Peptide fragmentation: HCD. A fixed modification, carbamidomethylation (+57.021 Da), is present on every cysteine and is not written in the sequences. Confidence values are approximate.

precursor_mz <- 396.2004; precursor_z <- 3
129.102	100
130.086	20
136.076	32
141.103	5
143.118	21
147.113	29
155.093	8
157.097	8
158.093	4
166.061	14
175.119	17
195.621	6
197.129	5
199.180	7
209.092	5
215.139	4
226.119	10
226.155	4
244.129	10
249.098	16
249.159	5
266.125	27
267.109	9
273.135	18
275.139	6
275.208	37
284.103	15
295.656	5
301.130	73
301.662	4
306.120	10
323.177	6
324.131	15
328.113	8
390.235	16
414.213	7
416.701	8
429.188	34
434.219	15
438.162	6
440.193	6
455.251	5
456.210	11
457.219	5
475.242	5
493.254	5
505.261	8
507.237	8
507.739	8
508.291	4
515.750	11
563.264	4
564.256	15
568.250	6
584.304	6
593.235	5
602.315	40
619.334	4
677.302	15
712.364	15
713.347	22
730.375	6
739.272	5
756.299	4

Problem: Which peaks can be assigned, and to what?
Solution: 129.102: a1+, 130.086: y1-NH3+, 136.076: Y immonium, 147.113: y1+, 157.097: b1+, 195.621: y3++, 226.119: internal-QP, 244.129: y4-H2O++, 266.125: internal-HQ, 273.135: internal-YH-CO, 275.208: y2+, 301.130: internal-YH, 301.662: y5++, 328.113: internal-PDD, 390.235: y3+, 429.188: internal-YHQ, 434.219: y7++, 456.210: internal-PDDK, 457.219: b3+, 505.261: y4+, 507.237: y8-NH3++, 507.739: y8-NH3++ isotope, 515.750: y8++, 568.250: b4-NH3+, 584.304: y5-H2O+, 602.315: y5+, 712.364: y6-H2O+, 713.347: y6-NH3+, 730.375: y6+

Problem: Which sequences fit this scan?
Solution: (carb)-LYHQPDDKK
Probability correct: 0.99
Other contenders: -

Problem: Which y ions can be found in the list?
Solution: y1, y2, y3, y4, y5, y6, y7 and y8.